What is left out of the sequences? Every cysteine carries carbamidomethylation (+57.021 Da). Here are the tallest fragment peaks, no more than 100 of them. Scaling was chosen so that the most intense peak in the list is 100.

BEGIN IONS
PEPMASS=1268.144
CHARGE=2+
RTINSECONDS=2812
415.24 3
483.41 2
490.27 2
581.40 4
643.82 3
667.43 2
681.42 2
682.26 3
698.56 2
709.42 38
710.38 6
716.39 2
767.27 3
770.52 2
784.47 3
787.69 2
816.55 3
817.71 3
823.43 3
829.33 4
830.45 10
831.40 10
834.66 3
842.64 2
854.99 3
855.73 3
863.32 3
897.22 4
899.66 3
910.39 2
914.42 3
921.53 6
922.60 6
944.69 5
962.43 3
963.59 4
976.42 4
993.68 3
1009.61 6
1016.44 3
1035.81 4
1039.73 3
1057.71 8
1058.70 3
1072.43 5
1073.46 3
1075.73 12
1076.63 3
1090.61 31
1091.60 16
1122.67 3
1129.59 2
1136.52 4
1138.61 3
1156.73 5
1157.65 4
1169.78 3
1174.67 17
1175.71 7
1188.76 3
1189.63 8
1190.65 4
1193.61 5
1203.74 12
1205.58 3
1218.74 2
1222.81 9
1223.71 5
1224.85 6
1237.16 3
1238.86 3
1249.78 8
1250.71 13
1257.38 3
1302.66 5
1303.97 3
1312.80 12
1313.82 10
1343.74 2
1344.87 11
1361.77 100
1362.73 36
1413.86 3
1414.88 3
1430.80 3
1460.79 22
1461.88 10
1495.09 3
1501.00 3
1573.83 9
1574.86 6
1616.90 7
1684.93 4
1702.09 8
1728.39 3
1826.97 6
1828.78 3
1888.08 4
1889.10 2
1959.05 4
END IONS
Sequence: VFSGSVAWQIVPAGTNPDKGHDPR
Confidence in the match: 99%
Mods: none
Molecular formula: C113H171N33O34
Calculated monoisotopic mass: 2534.2666 Da
Matched intensity: 49%
Bonds covered: 12 of 23
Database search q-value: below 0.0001
Neutral mass: 2534.273 Da
Ion assignments: 581.40 -> y5; 681.42 -> y13(2+); 709.42 -> y6; 710.38 -> y6 isotope; 816.55 -> b8-H2O; 921.53 -> y8; 1057.71 -> b10-H2O; 1075.73 -> b10; 1076.63 -> b10 isotope; 1136.52 -> y10; 1156.73 -> b11-H2O; 1174.67 -> b11; 1175.71 -> b11 isotope; 1193.61 -> y11; 1218.74 -> y23(2+); 1343.74 -> y13-H2O; 1361.77 -> y13; 1362.73 -> y13 isotope; 1460.79 -> y14; 1461.88 -> y14 isotope; 1573.83 -> y15; 1574.86 -> y15 isotope; 1684.93 -> y16-NH3; 1702.09 -> y16; 1826.97 -> b18; 1888.08 -> y17; 1889.10 -> y17 isotope; 1959.05 -> y18

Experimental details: The sample comes from Cutibacterium granulosum DSM 20700. enzyme=trypsin. Instrument = Orbitrap Fusion Lumos; fragmentation = CID. Fragments were measured at unit resolution, so match them within 0.5 m/z.